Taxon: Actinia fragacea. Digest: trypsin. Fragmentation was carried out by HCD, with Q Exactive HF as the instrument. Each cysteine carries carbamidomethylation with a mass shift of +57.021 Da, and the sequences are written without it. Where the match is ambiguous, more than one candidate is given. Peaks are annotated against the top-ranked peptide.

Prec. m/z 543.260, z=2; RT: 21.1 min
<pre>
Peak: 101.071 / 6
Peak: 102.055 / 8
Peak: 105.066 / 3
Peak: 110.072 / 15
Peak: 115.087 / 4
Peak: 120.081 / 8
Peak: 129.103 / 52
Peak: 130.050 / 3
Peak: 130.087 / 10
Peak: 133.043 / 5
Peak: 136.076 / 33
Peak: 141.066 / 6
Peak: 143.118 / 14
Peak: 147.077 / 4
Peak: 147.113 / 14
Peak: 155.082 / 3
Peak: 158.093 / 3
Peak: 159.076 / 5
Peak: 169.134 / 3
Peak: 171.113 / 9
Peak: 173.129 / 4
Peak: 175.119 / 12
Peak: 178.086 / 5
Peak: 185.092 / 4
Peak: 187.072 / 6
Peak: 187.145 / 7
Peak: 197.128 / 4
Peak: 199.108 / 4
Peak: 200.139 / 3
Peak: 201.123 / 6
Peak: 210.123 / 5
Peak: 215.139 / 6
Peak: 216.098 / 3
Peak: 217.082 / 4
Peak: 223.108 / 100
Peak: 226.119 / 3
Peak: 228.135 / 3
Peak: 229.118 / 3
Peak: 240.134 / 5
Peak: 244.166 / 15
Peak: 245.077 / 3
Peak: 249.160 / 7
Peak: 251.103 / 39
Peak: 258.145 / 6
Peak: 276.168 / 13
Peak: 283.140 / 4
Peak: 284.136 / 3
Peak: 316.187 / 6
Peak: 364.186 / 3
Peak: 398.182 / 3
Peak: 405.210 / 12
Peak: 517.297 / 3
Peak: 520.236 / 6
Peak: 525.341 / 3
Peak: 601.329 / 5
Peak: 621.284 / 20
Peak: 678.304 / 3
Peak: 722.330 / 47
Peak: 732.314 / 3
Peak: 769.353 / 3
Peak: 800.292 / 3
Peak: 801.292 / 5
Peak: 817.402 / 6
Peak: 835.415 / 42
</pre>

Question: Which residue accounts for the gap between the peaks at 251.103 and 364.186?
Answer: Delta = 113.083; match: leucine or isoleucine (L/I) (residue mass 113.084).

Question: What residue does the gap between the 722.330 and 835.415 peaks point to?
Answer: That is a gap of 113.085, so it matches leucine or isoleucine (L/I) (residue mass 113.084).

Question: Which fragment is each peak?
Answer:
175.119 y1 +R
276.168 y2 +T
405.210 y3 +E
520.236 y4 +D
621.284 y5 +T
722.330 y6 +T
835.415 y7 +L
251.103 b2 +SY
364.186 b3 +L
158.093 y1-NH3
817.402 y7-H2O
223.108 a2
187.145 int. LT-CO
197.128 int. LT-H2O
215.139 int. LT
217.082 int. TD
245.077 int. DE
316.187 int. LTT
102.055 Imm-E
136.076 Imm-Y

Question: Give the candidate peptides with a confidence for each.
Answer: SYLTTDETR
Certainty: firm